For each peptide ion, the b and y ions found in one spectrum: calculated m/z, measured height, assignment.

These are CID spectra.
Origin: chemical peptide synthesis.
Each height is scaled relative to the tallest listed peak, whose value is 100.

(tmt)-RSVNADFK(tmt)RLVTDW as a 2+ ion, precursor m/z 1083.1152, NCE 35
981.070/100 [b13++]
872.479/19 [b6]
1293.752/10 [y8]
873.033/6 [b11++]
923.557/4 [b12++]
1019.547/2 [b7]
757.452/1 [b5]
766.957/1 [b9++]

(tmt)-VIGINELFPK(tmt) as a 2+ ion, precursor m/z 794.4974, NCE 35
473.328/100 [y2]
1115.666/61 [b8]
968.598/44 [b7]
855.514/31 [b6]
620.397/26 [y3]
1146.672/26 [y8]
976.567/22 [y6]
1259.756/22 [y9]
329.239/20 [b1]
499.344/20 [b3]
612.428/18 [b4]
442.323/17 [b2]
733.481/17 [y4]
726.471/14 [b5]
376.276/13 [y1]
862.524/7 [y5]
1089.651/4 [y7]
630.382/2 [y9++]

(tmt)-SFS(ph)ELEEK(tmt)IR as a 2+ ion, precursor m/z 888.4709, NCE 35
760.312/100 [b4]
774.503/91 [y4]
645.461/56 [y3]
1145.673/49 [y7]
873.396/45 [b5]
1016.630/41 [y6]
744.873/31 [b8++]
801.415/30 [b9++]
1002.438/29 [b6]
464.271/24 [b2]
730.373/24 [y9++]
1601.823/22 [b9]
317.202/19 [b1]
1131.481/15 [b7]
631.269/14 [b3]
903.546/11 [y5]
288.203/10 [y2]
656.839/10 [y8++]
573.340/9 [y7++]
1312.671/9 [y8]
452.277/4 [y5++]
1488.739/4 [b8]
508.819/3 [y6++]
1459.740/3 [y9]

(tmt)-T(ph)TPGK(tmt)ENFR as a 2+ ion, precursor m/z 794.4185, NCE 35
1076.605/100 [y7]
1177.653/50 [y8]
411.184/24 [b1]
589.330/16 [y8++]
538.806/14 [y7++]
512.232/13 [b2]
666.306/12 [b4]
1152.607/11 [b6]
565.273/9 [y4]
436.230/8 [y3]
979.552/7 [y6]
1023.564/7 [b5]
490.280/6 [y6++]
609.285/4 [b3]
633.828/4 [b7++]
707.363/4 [b8++]
922.531/3 [y5]
1413.718/3 [b8]
461.769/2 [y5++]
576.807/2 [b6++]
322.187/1 [y2]
1266.650/1 [b7]

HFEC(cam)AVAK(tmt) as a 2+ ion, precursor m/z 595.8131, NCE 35
447.313/100 [y2]
906.492/100 [y6]
546.381/84 [y3]
285.135/74 [b2]
744.313/49 [b6]
376.276/48 [y1]
777.449/48 [y5]
574.208/40 [b4]
414.177/37 [b3]
617.418/29 [y4]
645.245/27 [b5]
815.350/23 [b7]
1053.560/16 [y7]
527.284/11 [y7++]
389.228/7 [y5++]
372.660/2 [b6++]
408.179/2 [b7++]
287.608/1 [b4++]
309.213/1 [y4++]

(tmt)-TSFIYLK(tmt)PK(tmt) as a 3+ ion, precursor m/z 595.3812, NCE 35
656.407/100 [b7++]
473.328/86 [y2]
376.276/27 [y1]
553.871/26 [y5++]
727.463/22 [y8++]
678.402/20 [b4]
565.318/19 [b3]
683.947/18 [y7++]
472.339/16 [y4++]
610.413/14 [y6++]
704.934/13 [b8++]
841.466/13 [b5]
415.797/12 [y3++]
954.550/10 [b6]
830.586/8 [y3]
331.218/7 [b1]
418.250/7 [b2]
943.670/4 [y4]
1106.734/4 [y5]
1311.808/2 [b7]
188.642/1 [y1++]

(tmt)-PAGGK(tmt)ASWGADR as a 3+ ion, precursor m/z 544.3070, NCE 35
728.901/100 [b11++]
514.319/11 [b7++]
175.119/9 [y1]
470.803/8 [b6++]
607.358/8 [b8++]
635.869/7 [b9++]
671.388/7 [b10++]
435.284/5 [b5++]
512.303/5 [b4]
617.331/5 [y10++]
652.849/3 [y11++]
398.260/2 [b2]
418.204/2 [y4]
455.282/2 [b3]
588.820/2 [y9++]
604.284/2 [y5]
691.316/2 [y6]
762.353/2 [y7]
560.309/1 [y8++]

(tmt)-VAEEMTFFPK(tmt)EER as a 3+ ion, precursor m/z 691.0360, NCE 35
884.473/100 [b11++]
707.374/35 [y9++]
948.995/35 [b12++]
658.361/33 [b4]
304.162/29 [y2]
871.935/27 [y12++]
887.515/25 [y5]
771.895/23 [y10++]
890.449/17 [b6]
529.318/16 [b3]
819.952/15 [b10++]
329.239/13 [b1]
517.795/12 [y6++]
641.853/12 [y8++]
789.401/12 [b5]
1037.517/12 [b7]
1184.586/11 [b8]
1034.583/10 [y6]
444.261/9 [y5++]
790.462/7 [y4]
400.276/6 [b2]
836.416/6 [y11++]
591.329/4 [y7++]
1282.699/4 [y8]
433.204/3 [y3]
1181.652/3 [y7]

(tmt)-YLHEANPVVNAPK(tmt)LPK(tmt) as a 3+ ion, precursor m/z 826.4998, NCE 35
772.419/100 [b4]
520.865/46 [y5++]
1040.723/41 [y5]
818.022/37 [y11++]
719.388/33 [b11++]
473.328/28 [y2]
1003.085/27 [b14++]
957.499/25 [b6]
556.384/22 [y6++]
761.000/22 [y10++]
527.780/19 [b7++]
662.939/19 [y8++]
479.253/17 [b6++]
767.914/17 [b12++]
376.276/16 [y1]
506.318/16 [b2]
643.377/14 [b3]
986.591/14 [y14++]
1153.620/14 [b8]
613.405/13 [y7++]
683.869/13 [b10++]
853.540/13 [y12++]
843.456/12 [b5]
918.061/12 [y13++]
943.670/12 [y4]
1043.133/12 [y15++]
393.234/11 [b1]
577.314/11 [b8++]
586.413/11 [y3]
1324.872/11 [y8]
946.543/10 [b13++]
1225.803/10 [y7]
1366.732/10 [b10]
1437.769/10 [b11]
626.848/8 [b9++]
1051.612/6 [b15++]
1111.760/6 [y6]
386.713/5 [b4++]
1252.689/5 [b9]
422.232/4 [b5++]
712.474/4 [y9++]
1054.552/4 [b7]
472.339/2 [y4++]
1423.940/1 [y9]

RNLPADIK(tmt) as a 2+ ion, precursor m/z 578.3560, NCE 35
489.360/100 [y2]
667.352/88 [b6]
999.604/17 [y7]
772.477/13 [y5]
376.276/12 [y1]
386.742/6 [y5++]
552.325/4 [b5]
780.436/4 [b7]
885.561/4 [y6]
384.235/3 [b3]
604.387/3 [y3]
271.151/2 [b2]
500.305/2 [y7++]
443.284/1 [y6++]
675.424/1 [y4]

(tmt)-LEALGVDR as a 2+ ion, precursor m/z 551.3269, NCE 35
927.535/100 [b7]
175.119/29 [y1]
472.297/26 [b2]
630.357/26 [y6]
812.508/24 [b6]
713.440/22 [b5]
656.418/20 [b4]
759.400/18 [y7]
543.334/15 [b3]
343.254/10 [b1]
446.236/8 [y4]
315.682/7 [y6++]
559.320/4 [y5]
290.146/2 [y2]

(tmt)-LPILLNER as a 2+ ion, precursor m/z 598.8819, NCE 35
854.509/100 [y7]
343.254/31 [b1]
666.475/9 [b4]
1022.645/9 [b7]
779.559/8 [b5]
553.391/6 [b3]
893.602/4 [b6]
644.373/3 [y5]
175.119/2 [y1]
531.289/2 [y4]
757.457/1 [y6]